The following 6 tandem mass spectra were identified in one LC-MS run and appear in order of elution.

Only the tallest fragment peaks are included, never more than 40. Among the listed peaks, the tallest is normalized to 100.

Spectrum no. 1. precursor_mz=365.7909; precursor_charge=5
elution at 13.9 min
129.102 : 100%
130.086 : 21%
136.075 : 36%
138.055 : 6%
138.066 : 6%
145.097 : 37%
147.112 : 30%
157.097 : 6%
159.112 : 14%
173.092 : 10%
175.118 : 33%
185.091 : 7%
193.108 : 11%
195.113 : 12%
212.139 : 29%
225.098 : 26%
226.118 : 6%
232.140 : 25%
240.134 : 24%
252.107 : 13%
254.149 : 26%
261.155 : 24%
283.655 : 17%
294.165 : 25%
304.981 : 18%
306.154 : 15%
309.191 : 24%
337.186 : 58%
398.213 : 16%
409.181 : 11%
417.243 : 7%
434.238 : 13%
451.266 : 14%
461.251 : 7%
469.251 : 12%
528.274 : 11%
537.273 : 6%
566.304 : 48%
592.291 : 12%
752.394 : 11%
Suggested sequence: EKPPQTAPSHSVPAHNK
Estimated probability: 90%
Other contenders: none
Formula: C79H125N25O25; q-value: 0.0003; Neutral mass: 1823.918 Da
Peak annotations:
ion	m/z
y1-18	129.102
y1-17	130.086
y1	147.112
b2-18	240.134
y2	261.155
y5^2+	283.655
internal-PAH	306.154
b3-18	337.186
y3	398.213
internal-PSHS	409.181
b4-18	434.238
internal-KPPQ	451.266
y4	469.251
b10^2+	537.273
y5	566.304
b7	752.394

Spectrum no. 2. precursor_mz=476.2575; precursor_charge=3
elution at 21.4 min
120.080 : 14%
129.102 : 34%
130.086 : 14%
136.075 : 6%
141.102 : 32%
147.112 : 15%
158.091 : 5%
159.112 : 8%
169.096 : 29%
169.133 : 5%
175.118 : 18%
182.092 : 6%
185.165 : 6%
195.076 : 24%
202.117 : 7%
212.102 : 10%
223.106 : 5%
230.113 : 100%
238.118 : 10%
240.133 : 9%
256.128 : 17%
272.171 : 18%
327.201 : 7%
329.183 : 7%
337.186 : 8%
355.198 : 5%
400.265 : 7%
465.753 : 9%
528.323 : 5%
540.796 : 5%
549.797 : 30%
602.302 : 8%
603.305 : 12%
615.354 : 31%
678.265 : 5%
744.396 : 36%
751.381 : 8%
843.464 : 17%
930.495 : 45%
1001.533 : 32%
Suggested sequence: TQVPASVESQKPR
Estimated probability: 99%
Other contenders: none
Formula: C60H103N19O21; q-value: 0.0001; Neutral mass: 1425.751 Da
Peak annotations:
ion	m/z
internal-PA-28	141.102
y1-17	158.091
internal-PA	169.096
y1	175.118
a2	202.117
b2-18	212.102
b2	230.113
internal-PAS-18	238.118
internal-PAS	256.128
y2	272.171
b3	329.183
internal-VPAS	355.198
y3	400.265
y8^2+	465.753
y4	528.323
y10-18^2+	540.796
y10^2+	549.797
y5	615.354
y6	744.396
y7	843.464
y8	930.495
y9	1001.533

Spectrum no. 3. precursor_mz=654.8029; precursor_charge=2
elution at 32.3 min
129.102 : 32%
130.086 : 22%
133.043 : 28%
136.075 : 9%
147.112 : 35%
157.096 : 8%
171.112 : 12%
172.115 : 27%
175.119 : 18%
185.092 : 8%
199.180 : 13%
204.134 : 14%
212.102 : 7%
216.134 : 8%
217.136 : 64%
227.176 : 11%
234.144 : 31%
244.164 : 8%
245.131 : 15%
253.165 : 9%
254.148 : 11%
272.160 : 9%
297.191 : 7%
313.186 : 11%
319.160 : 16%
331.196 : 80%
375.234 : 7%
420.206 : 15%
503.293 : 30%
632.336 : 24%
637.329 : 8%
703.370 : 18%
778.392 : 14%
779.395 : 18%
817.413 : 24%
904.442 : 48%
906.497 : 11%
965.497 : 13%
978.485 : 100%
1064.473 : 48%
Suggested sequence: MLC(+57.02)SNAEGASLR
Estimated probability: 99%
Other contenders: none
Formula: C51H89N17O19S2; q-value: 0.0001; Neutral mass: 1307.591 Da
Peak annotations:
ion	m/z
Imm-C(cam)	133.043
y1	175.119
a2	217.136
b2	245.131
internal-ASL-18	254.148
internal-ASL	272.160
y3	375.234
y5	503.293
y6	632.336
y7	703.370
y8	817.413
y9	904.442
y10	1064.473

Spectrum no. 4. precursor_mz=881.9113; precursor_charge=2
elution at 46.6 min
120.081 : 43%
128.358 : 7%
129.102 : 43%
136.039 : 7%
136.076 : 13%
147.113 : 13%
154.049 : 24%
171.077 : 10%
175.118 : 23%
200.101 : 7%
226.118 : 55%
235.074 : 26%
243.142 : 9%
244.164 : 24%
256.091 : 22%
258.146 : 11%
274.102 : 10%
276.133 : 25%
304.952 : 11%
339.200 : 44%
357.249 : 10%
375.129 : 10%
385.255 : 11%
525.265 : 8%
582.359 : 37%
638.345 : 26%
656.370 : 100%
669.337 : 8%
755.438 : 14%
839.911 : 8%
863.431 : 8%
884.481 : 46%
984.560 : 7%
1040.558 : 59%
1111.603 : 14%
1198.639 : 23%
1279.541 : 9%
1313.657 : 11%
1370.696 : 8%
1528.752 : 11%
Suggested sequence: SM(+15.99)GTGDSAGVEVPSSPLR
Estimated probability: 99%
Other contenders: none
Formula: C71H119N21O29S; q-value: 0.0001; Neutral mass: 1761.808 Da
Peak annotations:
ion	m/z
b2-64	171.077
y1	175.118
b2	235.074
internal-TGD-18	256.091
internal-TGD	274.102
b4-18	375.129
y3	385.255
y6	656.370
y7	755.438
y8	884.481
y11	1111.603
y12	1198.639
y13	1313.657
y14	1370.696
y16	1528.752

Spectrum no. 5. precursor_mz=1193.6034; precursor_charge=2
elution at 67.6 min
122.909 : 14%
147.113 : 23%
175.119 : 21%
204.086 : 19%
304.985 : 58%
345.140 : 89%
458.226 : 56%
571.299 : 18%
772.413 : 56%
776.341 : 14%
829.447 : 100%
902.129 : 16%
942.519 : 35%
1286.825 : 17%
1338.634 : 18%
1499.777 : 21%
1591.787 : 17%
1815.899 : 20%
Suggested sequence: SEQLLSTQGDASQVIGPLTEGQK
Estimated probability: 90%
Other contenders: none
Formula: C100H168N28O39; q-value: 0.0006; Neutral mass: 2385.192 Da
Peak annotations:
ion	m/z
y1	147.113
b3	345.140
b4	458.226
b5	571.299
y7	772.413
y8	829.447
y9	942.519
y15	1499.777
y18	1815.899

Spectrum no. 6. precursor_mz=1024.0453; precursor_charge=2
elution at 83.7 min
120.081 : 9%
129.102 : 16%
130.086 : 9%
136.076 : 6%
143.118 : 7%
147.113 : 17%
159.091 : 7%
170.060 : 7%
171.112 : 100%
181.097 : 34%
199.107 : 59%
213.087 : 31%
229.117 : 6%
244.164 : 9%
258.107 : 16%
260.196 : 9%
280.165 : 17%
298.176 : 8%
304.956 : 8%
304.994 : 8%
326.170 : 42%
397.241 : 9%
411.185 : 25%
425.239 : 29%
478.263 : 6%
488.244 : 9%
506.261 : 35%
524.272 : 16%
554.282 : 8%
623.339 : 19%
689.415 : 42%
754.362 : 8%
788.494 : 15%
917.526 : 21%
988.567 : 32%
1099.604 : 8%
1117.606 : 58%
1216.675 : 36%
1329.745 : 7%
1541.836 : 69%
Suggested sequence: (-17.03)-QPVPTPDLVEAEVGSTALLK
Estimated probability: 99%
Other contenders: none
Formula: C92H151N21O31; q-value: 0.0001; Neutral mass: 2046.076 Da
Peak annotations:
ion	m/z
y1-18	129.102
y1-17	130.086
y1	147.113
internal-PT-28	171.112
a2	181.097
internal-PT	199.107
internal-PD	213.087
internal-DL	229.117
y2	260.196
a3	280.165
internal-VPT	298.176
internal-PDL	326.170
internal-PTPD	411.185
internal-PDLV	425.239
a5	478.263
b5-18	488.244
b5	506.261
internal-PTPDL	524.272
internal-PDLVE	554.282
internal-PTPDLV	623.339
y7	689.415
y8	788.494
y9	917.526
y10	988.567
y11-18	1099.604
y11	1117.606
y12	1216.675
y13	1329.745
y15	1541.836

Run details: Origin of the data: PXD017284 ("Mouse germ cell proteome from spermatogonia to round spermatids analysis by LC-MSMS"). Sample organism: Mus musculus. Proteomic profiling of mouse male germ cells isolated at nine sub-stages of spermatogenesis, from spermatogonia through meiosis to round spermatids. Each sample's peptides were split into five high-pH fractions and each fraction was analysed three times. Experimental condition: material: male germ cells; fraction: fraction 2. Proteins were digested with trypsin. The spectra come from Q Exactive HF, and fragmentation was by HCD.